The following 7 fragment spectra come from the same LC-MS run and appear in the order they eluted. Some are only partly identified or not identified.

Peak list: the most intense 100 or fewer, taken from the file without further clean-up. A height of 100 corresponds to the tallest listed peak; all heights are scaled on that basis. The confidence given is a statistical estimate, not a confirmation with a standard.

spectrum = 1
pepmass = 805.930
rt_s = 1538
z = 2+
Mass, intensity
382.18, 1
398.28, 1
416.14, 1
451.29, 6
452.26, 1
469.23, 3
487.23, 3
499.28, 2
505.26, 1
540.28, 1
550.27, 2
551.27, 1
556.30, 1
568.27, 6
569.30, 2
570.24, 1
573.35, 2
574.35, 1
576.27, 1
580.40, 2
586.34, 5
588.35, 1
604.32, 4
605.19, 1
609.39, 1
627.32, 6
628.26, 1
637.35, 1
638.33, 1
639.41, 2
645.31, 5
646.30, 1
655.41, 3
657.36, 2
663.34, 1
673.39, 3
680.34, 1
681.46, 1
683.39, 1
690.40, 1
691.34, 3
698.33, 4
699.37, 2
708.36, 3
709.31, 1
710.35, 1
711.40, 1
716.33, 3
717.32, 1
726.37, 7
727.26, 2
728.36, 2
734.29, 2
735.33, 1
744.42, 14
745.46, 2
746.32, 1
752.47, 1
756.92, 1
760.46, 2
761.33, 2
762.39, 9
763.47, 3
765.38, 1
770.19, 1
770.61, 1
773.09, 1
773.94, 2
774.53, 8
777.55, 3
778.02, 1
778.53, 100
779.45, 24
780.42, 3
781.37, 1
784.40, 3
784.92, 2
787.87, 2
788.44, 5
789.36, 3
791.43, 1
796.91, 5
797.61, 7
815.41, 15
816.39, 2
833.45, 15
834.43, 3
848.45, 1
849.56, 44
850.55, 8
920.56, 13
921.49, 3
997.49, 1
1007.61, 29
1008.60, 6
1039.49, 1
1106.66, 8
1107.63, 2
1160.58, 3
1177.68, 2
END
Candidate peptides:
* SSASTAVSAAPTEK[TMTpro]: very strong, 99%
Theoretical neutral mass: 1609.8484 Da
Intensity explained: 71%
Bonds covered: 6 of 13
Protein: Glucocorticoid receptor (NR3C1, P04150)
Peak annotations: 778.53 [y4]; 849.56 [y5]; 1007.61 [y7]; 779.45 [y4 M+1]; 815.41 [b10-H2O]; 833.45 [b10]; 744.42 [b9-H2O]; 920.56 [y6]; 762.39 [b9]; 850.55 [y5 M+1]; 1106.66 [y8]; 1008.60 [y7 M+1]; 451.29 [y1]; 796.91 [precursor-H2O++]; 586.34 [b7-H2O]; 604.32 [b7]; 763.47 [b9 M+1]; 1160.58 [b13]; 691.34 [b8]; 487.23 [b6-H2O]; 673.39 [b8-H2O]; 834.43 [b10 M+1]; 921.49 [y6 M+1]; 816.39 [b10-H2O M+1]; 745.46 [b9-H2O M+1]; 1107.63 [y8 M+1]; 452.26 [y1 M+1]; 605.19 [b7 M+1]

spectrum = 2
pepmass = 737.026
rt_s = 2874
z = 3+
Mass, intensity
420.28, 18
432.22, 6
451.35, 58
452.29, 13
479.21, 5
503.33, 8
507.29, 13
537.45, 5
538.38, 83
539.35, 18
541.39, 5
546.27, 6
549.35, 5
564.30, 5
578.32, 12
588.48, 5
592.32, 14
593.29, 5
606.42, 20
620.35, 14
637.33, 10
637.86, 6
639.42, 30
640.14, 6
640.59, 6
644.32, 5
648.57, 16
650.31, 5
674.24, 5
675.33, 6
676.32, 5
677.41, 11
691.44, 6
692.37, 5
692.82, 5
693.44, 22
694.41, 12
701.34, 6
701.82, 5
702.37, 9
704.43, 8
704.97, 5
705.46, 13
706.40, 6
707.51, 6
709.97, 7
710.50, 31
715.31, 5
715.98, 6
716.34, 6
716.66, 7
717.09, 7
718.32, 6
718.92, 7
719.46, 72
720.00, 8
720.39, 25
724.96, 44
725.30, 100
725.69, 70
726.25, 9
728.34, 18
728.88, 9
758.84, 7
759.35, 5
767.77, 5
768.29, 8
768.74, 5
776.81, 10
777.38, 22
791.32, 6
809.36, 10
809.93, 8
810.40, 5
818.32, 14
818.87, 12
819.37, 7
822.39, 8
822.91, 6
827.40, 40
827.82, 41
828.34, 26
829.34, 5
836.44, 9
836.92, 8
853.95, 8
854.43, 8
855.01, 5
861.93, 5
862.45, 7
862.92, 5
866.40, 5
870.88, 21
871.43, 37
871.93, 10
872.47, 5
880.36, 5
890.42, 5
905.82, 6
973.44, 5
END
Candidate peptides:
* TYVDLTNEETTDSTTSK[TMTpro]: very strong, 99%
Theoretical neutral mass: 2208.0606 Da
Intensity explained: 24%
Bonds covered: 7 of 16
Protein: Tyrosyl-DNA phosphodiesterase 2 (TDP2, O95551)
Peak annotations: 538.38 [y2]; 451.35 [y1]; 827.40 [y5 or b15-H2O++]; 639.42 [y3]; 693.44 [b6]; 539.35 [y2 M+1]; 592.32 [b5]; 452.29 [y1 M+1]; 694.41 [b6 M+1]; 637.33 [y9++]; 836.44 [b15++]; 675.33 [b6-H2O]; 593.29 [b5 M+1]; 479.21 [b4]

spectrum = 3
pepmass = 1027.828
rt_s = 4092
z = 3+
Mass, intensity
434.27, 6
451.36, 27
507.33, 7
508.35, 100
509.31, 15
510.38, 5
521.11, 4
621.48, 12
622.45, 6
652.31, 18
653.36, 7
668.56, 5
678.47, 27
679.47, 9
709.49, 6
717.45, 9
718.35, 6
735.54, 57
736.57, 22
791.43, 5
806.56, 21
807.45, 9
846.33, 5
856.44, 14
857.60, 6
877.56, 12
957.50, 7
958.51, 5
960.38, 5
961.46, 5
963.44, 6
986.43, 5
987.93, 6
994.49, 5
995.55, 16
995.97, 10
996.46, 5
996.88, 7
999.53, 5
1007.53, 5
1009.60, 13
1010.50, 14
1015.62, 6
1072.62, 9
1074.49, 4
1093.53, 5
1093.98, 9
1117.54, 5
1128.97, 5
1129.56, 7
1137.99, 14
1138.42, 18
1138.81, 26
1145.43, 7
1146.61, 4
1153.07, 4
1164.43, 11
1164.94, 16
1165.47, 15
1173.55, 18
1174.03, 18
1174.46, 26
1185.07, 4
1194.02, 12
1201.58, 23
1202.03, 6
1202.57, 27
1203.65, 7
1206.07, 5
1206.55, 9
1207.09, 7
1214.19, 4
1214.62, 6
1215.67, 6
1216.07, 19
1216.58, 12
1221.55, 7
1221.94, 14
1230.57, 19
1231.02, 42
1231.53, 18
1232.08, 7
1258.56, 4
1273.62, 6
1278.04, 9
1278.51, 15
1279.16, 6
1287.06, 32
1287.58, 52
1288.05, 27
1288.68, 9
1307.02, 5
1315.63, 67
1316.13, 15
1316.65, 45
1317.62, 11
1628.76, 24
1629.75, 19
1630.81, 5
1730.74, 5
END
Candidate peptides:
* [TMTpro]-ESSTFTDENPSETEESEAAGGIGK[TMTpro] via the M+1 peak: very strong, 98%
Theoretical neutral mass: 3079.4603 Da
Intensity explained: 48%
Bonds covered: 16 of 23
Protein: Isoform 3 of Ligand-dependent corepressor (LCOR, Q96JN0-3)
Peak annotations: 508.35 [y2]; 1315.63 [b9 or b23++]; 735.54 [y5]; 1231.02 [b21++]; 1287.06 [b22++]; 678.47 [y4]; 451.36 [y1]; 1628.76 [b12]; 1201.58 [b8]; 736.57 [y5 M+1]; 806.56 [y6]; 1629.75 [b12 M+1]; 1173.55 [b19++ or a8]; 1138.42 [b18++]; 509.31 [y2 M+1]; 856.44 [b5]; 621.48 [y3]; 877.56 [y7]; 995.97 [y17-H2O++]; 679.47 [y4 M+1]; 717.45 [y5-H2O]; 807.45 [y6 M+1]; 1072.62 [b7]; 957.50 [b6]; 1221.55 [b21-H2O++]; 1202.03 [b20++]; 709.49 [b4]; 622.45 [y3 M+1]; 434.27 [b1]; 857.60 [b5 M+1]; 958.51 [b6 M+1]; 994.49 [b15++]; 1128.97 [b18-H2O++]; 791.43 [y13++]

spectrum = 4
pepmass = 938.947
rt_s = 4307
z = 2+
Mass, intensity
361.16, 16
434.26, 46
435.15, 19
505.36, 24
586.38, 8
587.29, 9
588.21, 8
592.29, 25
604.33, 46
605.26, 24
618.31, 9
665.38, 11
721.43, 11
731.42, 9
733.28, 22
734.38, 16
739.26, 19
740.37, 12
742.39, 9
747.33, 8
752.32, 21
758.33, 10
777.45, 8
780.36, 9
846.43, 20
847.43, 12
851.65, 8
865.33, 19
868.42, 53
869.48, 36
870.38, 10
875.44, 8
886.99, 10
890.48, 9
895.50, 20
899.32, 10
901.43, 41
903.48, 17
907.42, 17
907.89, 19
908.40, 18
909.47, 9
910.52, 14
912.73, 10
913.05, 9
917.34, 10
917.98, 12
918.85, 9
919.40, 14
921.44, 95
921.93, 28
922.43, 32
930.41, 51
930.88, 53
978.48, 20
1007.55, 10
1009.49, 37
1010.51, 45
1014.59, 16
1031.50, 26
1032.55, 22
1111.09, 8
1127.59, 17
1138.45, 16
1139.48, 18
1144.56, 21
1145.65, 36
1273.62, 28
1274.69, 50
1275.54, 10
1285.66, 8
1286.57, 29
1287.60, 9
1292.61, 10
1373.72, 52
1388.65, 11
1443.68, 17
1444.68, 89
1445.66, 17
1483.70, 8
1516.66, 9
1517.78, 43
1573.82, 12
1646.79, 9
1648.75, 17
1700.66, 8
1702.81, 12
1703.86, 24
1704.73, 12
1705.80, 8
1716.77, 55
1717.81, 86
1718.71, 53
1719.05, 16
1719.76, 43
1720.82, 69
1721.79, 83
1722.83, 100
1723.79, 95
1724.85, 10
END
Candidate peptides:
* [TMTpro]-EASFEYLQ[Deamidated]NEGER: strong, 95%
Theoretical neutral mass: 1875.8811 Da
Intensity explained: 26%
Bonds covered: 11 of 12
Peak annotations: 930.88 [precursor-NH3++]; 868.42 [b5]; 434.26 [b1]; 604.33 [y5]; 1009.49 [y8]; 869.48 [b5 M+1]; 1273.62 [b8]; 1031.50 [b6]; 592.29 [b3]; 505.36 [b2]; 605.26 [y5 M+1]; 1032.55 [b6 M+1]; 733.28 [y6]; 1144.56 [b7]; 846.43 [y7]; 739.26 [b4]; 1443.68 [y12]; 361.16 [y3]; 1138.45 [y9]; 1573.82 [b11]; 1702.81 [b12]; 847.43 [y7 M+1]; 740.37 [b4 M+1]; 721.43 [b4-H2O]; 587.29 [y5-NH3]; 1516.66 [b10]; 1285.66 [y10]

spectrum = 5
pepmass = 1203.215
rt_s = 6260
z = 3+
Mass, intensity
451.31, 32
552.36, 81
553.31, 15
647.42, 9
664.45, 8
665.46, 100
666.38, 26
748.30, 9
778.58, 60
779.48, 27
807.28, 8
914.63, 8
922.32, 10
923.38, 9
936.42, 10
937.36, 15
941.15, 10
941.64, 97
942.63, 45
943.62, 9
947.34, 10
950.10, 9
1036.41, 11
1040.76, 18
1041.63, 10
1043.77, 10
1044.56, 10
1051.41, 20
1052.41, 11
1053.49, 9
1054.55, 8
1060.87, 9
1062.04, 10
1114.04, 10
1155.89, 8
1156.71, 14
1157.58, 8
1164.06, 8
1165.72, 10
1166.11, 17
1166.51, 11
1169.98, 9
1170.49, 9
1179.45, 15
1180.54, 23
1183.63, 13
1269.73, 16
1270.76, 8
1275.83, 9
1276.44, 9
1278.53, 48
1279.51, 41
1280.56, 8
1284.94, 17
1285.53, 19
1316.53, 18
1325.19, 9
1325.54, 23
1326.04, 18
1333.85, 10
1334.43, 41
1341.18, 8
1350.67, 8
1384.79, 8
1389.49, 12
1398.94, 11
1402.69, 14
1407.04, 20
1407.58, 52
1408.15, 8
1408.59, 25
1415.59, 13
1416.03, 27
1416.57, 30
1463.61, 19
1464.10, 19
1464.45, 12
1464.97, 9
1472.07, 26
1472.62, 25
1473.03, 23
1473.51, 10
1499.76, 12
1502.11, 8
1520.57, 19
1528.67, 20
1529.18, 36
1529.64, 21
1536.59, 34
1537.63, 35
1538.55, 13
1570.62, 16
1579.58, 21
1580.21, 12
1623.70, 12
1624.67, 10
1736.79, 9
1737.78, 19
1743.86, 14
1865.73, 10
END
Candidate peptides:
* RQDEDYDEQVEESLQDEDDNDVYILTK[TMTpro]: very strong, 99%
Theoretical neutral mass: 3606.6294 Da
Intensity explained: 55%
Bonds covered: 20 of 26
Protein: Importin-5 (IPO5, O00410)
Peak annotations: 665.46 [y3]; 941.64 [y5]; 552.36 [y2]; 778.58 [y4]; 1407.58 [b11]; 1278.53 [b10]; 942.63 [y5 M+1]; 1334.43 [b22++]; 1279.51 [b10 M+1]; 1537.63 [b12 M+1]; 1536.59 [b12]; 451.31 [y1]; 779.48 [y4 M+1]; 1416.03 [b23++]; 666.38 [y3 M+1]; 1472.07 [b24++]; 1051.41 [b8]; 1528.67 [b25++]; 1040.76 [y6]; 1269.73 [y8]; 1179.45 [b9]; 553.31 [y2 M+1]; 1743.86 [y12]; 1499.76 [y10]; 1623.70 [b13]; 1052.41 [b8 M+1]; 1041.63 [y6 M+1]; 922.32 [b7]; 936.42 [y13++]; 1165.72 [y17++]; 1624.67 [b13 M+1]; 1169.98 [b19++]; 1325.19 [b22-H2O++]; 647.42 [y3-H2O]; 1736.79 [b14]; 1384.79 [y9]; 807.28 [b6]; 1270.76 [y8 M+1]; 1155.89 [y7]

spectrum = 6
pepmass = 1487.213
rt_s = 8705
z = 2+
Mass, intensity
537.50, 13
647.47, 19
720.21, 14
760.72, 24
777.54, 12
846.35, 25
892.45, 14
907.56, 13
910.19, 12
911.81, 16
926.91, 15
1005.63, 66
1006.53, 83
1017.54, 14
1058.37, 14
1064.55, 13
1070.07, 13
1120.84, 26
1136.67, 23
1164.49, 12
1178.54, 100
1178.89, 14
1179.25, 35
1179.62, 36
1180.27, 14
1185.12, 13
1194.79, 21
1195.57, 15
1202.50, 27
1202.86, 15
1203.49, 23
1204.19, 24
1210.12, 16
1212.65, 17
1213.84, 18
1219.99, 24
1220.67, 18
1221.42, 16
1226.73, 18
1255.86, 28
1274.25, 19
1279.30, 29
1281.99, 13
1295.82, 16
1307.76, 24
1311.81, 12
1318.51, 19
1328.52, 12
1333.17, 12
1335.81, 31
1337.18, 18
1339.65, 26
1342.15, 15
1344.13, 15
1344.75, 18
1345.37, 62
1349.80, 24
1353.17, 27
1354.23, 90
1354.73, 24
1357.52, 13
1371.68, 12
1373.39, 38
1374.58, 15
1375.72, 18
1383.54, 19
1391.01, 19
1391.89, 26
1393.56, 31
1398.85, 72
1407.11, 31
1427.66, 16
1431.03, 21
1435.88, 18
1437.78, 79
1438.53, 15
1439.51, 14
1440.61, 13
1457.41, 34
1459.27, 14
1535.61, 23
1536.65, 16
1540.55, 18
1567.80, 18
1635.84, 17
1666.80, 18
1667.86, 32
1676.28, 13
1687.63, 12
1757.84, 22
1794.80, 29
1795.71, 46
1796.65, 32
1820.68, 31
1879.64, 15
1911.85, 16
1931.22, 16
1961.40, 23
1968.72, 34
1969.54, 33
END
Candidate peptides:
* [TMTpro]-LEETLDFGEVEVEPSEVEDFEAR via the M+1 peak: weak, 60%
Peak annotations: 1178.54 [y10]; 1437.78 [b10]; 1005.63 [b6]; 1820.68 [y16]; 1794.80 [b13]; 1307.76 [y11]; 1535.61 [y13]; 1213.84 [y21++]; 1536.65 [y13 M+1]; 1064.55 [y9-NH3]; 777.54 [b4]

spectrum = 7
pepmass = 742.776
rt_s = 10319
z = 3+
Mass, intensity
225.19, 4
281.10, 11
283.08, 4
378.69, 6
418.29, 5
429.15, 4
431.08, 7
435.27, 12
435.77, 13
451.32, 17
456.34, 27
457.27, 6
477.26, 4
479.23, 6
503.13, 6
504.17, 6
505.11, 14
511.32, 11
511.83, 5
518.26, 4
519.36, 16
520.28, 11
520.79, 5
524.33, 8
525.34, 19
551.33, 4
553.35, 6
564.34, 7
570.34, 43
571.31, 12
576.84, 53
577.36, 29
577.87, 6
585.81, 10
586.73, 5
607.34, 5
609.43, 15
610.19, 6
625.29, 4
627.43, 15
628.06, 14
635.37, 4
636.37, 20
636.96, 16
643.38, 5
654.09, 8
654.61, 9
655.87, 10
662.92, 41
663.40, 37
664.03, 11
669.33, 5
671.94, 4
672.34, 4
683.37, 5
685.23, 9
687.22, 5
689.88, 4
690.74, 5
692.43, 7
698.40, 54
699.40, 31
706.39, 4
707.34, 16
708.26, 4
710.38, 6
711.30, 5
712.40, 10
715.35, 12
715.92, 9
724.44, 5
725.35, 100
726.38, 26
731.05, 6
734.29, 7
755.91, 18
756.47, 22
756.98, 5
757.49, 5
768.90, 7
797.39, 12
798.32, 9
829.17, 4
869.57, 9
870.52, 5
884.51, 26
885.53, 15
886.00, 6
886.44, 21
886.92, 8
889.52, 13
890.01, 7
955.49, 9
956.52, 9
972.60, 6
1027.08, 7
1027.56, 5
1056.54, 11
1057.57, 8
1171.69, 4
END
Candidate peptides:
* [TMTpro]-LPQLISTITASVQNPALR: very strong, 99%
Theoretical neutral mass: 2225.3068 Da
Intensity explained: 30%
Bonds covered: 11 of 17
Protein: Stalled ribosome sensor GCN1 (GCN1, Q92616)
Peptide ends: one end was not made by the enzyme
Peak annotations: 698.40 [y6]; 570.34 [y5]; 662.92 [b10-H2O++]; 699.40 [y6 M+1]; 456.34 [y4]; 884.51 [y8]; 756.47 [b4]; 885.53 [y8 M+1]; 715.35 [b11++]; 571.31 [y5 M+1]; 797.39 [y7]; 1056.54 [y10]; 585.81 [y11++ or b8++]; 955.49 [y9]; 869.57 [b5]; 886.00 [b14++]; 553.35 [y5-NH3]; 457.27 [y4 M+1]; 418.29 [b1]; 643.38 [b3]; 870.52 [b5 M+1]; 671.94 [b10++]

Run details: Sample organism: Homo sapiens. The sample: strain: Ramos; material: cells; extract: streptavidin enrichment of probe-labelled proteins (protein-directed ABPP); method: TMT multiplex, MS3, Orbitrap; multiplexed conditions: DMSO or competitors FWG-1A, FWG-1B, FWG-2A, FWG-2B (50 µM, 3 h) followed by alkyne probes FWG-3A, FWG-3B, FWG-4A, FWG-4B (10 µM, 1 h); fraction: 03. Protease: trypsin. Peptides were fragmented with CID. MS2 resolution: low (0.5 m/z tolerance).